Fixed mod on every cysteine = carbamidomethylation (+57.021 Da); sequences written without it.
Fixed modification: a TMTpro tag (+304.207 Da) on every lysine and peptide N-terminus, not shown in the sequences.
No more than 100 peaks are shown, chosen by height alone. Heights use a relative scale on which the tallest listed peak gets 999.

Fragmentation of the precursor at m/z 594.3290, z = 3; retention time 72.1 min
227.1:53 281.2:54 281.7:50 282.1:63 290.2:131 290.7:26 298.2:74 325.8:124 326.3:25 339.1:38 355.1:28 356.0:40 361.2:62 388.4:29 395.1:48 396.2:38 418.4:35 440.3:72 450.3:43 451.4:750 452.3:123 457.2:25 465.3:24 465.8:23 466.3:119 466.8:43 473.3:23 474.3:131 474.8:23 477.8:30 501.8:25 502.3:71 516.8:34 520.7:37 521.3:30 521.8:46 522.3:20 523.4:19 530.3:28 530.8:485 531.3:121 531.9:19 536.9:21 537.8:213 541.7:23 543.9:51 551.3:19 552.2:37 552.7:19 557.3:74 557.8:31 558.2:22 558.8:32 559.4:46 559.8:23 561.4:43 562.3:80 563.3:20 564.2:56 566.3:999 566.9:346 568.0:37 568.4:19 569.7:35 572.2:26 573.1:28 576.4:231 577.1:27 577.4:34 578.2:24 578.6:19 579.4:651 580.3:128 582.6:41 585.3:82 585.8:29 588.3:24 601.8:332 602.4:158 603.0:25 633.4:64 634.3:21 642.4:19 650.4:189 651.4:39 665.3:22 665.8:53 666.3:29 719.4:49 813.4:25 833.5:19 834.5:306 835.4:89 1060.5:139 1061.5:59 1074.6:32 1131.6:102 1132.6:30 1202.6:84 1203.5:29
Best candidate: LWDDPEAAQK
Certainty: almost certain
Modified residues: only the fixed ones
Chemical formula: C68[13C]14H127N15[15N]4O24
Mass error: -0.0 ppm
Share of listed intensity explained: 64%
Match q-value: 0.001
From protein: Peptide chain release factor 2 (prfB, A0ABY3WTM0)
Protein positions: 45-54
Observed mass: 1779.965 Da
Residues the ladder does not order: W2-D3
Peak assignments: 566.3: b7^2, 451.4: y1, 579.4: y2, 530.8: b6^2, 601.8: b8^2, 834.5: b4, 576.4: a2, 650.4: y3, 1060.5: b6, 290.2: y2^2, 474.3: y6^2, 580.3: y2 M+1, 325.8: y3^2, 452.3: y1 M+1, 466.3: b5^2, 1131.6: b7, 835.4: b4 M+1, 1202.6: b8, 562.3: y2-NH3, 633.4: y3-NH3, 1061.5: b6 M+1, 719.4: b3, 561.4: y2-H2O, 651.4: y3 M+1, 418.4: b1, 1132.6: b7 M+1, 1203.5: b8 M+1, 634.3: y3-NH3 M+1, 563.3: y2-NH3 M+1

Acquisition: This sample is of Streptomyces formicae origin. Recorded for this sample: material: whole-cell biomass; medium: SFM agar; time: 5 days growth. The proteins underwent trypsin digestion. Recorded with CID fragmentation (instrument: Orbitrap Eclipse). MS2 resolution: low (0.5 m/z tolerance).